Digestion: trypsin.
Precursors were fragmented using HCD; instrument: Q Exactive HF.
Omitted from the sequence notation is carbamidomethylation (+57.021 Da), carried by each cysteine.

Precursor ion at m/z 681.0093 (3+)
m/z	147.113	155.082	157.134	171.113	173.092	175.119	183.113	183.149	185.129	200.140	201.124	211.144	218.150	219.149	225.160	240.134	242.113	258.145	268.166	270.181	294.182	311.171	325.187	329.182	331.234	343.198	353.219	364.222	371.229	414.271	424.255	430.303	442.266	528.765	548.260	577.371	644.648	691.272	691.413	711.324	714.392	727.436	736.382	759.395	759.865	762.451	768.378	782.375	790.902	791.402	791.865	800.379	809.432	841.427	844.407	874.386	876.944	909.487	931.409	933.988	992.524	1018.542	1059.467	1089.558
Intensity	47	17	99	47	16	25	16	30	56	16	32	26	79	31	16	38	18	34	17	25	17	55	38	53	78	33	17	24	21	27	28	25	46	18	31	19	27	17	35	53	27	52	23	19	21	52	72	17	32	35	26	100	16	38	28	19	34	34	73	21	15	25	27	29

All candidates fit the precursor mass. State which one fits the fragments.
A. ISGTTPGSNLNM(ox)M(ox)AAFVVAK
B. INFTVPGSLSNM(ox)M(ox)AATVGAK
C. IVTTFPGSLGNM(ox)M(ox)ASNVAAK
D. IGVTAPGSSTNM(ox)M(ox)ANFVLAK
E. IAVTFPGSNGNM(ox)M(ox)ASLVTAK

Choose D, IGVTAPGSSTNM(ox)M(ox)ANFVLAK. Compare the matched b and y ions: 6 for A, 2 for B, 2 for C, 14 for D and 3 for E.

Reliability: 99%
Ion assignments: 147.11 [y1], 171.11 [b2], 200.14 [y2-H2O], 201.12 [y2-NH3], 218.15 [y2], 240.13 [internal GVT-H2O], 242.11 [internal PGS], 258.15 [internal GVT], 270.18 [b3], 329.18 [internal GVTA], 331.23 [y3], 353.22 [b4-H2O], 371.23 [b4], 414.27 [a5], 424.26 [b5-H2O], 430.30 [y4], 442.27 [b5], 528.77 [y9++], 577.37 [y5], 691.41 [y6], 762.45 [y7], 768.38 [y15-CH4SO++], 791.87 [y15-NH3++], 800.38 [y15++], 909.49 [y8], 992.52 [y9-CH4SO]